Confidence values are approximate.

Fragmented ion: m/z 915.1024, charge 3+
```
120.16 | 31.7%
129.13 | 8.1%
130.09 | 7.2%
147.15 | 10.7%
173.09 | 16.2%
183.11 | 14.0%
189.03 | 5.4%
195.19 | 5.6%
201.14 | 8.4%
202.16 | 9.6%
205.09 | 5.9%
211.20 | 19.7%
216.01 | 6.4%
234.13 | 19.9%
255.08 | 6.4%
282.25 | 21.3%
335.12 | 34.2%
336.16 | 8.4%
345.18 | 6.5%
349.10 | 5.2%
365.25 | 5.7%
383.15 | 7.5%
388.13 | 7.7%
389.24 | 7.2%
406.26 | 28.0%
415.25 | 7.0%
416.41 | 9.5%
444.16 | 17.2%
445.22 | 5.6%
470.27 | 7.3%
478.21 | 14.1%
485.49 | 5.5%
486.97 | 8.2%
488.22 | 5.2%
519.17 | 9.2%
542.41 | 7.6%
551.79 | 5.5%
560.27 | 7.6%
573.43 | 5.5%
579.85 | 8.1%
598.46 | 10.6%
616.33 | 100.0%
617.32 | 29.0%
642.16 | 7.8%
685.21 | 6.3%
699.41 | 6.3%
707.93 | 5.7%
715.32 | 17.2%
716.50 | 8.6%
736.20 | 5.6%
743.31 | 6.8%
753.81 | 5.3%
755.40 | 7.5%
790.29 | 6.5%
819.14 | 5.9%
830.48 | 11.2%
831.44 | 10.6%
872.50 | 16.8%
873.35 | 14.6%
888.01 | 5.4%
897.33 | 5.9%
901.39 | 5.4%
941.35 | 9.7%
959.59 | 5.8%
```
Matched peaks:
- 616.33: y(6)
- 335.12: y(3)
- 120.16: Imm-F
- 617.32: y(6) iso1
- 406.26: y(4)
- 234.13: y(2)
- 444.16: b(4)
- 715.32: y(7)
- 872.50: b(8)
- 173.09: a(2)
- 183.11: b(2)-H2O
- 830.48: y(8)
- 147.15: y(1)
- 598.46: y(6)-H2O
- 519.17: y(5)
- 716.50: y(7) iso1
- 201.14: b(2)
- 129.13: y(1)-H2O
- 388.13: y(4)-H2O
- 743.31: b(7)
- 959.59: y(9)
- 445.22: b(4) iso1
Interpretation: SLSRPTTETQFSNM[Oxidation]GMEDVPLATSK
Certainty: 0.50
Competing matches: SLSRPTTETQFSNMGM[Oxidation]EDVPLATSK (prob. 0.50)
Positional isomers that this scan does not fully resolve.

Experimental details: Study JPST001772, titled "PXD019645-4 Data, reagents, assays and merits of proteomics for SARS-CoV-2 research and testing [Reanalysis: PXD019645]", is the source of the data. Digestion enzyme: trypsin. These spectra were measured on Orbitrap Fusion Lumos. Fragment masses are of low resolution, good to about 0.5 m/z.